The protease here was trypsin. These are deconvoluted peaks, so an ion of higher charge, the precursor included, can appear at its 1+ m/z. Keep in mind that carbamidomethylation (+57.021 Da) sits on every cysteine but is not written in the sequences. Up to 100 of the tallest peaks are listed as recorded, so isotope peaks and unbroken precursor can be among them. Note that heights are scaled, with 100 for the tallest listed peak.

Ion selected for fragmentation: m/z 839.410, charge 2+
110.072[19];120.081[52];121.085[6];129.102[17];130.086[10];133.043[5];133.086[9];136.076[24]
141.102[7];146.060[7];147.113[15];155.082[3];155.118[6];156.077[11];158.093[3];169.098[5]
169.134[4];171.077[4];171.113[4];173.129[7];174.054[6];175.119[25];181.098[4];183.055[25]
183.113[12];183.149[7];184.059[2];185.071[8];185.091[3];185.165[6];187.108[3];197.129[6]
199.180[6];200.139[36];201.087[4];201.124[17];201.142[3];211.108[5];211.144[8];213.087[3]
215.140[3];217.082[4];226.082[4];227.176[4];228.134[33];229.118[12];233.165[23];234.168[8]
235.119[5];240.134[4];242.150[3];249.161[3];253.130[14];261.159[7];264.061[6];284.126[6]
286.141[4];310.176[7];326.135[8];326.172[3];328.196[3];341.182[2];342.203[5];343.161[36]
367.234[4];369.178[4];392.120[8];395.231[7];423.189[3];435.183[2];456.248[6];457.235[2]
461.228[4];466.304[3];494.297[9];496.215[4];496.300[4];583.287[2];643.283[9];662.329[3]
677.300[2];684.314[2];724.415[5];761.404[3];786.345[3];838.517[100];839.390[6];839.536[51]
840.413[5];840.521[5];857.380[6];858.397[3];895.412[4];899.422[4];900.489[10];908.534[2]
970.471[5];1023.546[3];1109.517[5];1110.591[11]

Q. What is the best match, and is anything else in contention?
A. NIDIIDVFATDHAPH - probable

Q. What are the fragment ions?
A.
* 110.07 = imm H
* 120.08 = imm F
* 121.09 = imm F 13C
* 156.08 = y1
* 200.14 = a2
* 201.14 = a2 13C
* 211.11 = b2-NH3
* 228.13 = b2
* 235.12 = y2-H2O
* 253.13 = y2
* 326.14 = b3-NH3
* 342.20 = internal-IDI
* 343.16 = b3
* 456.25 = b4
* 461.23 = y4
* 677.30 = y6
* 895.41 = y8

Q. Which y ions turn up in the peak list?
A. y1, y2, y4, y6 and y8.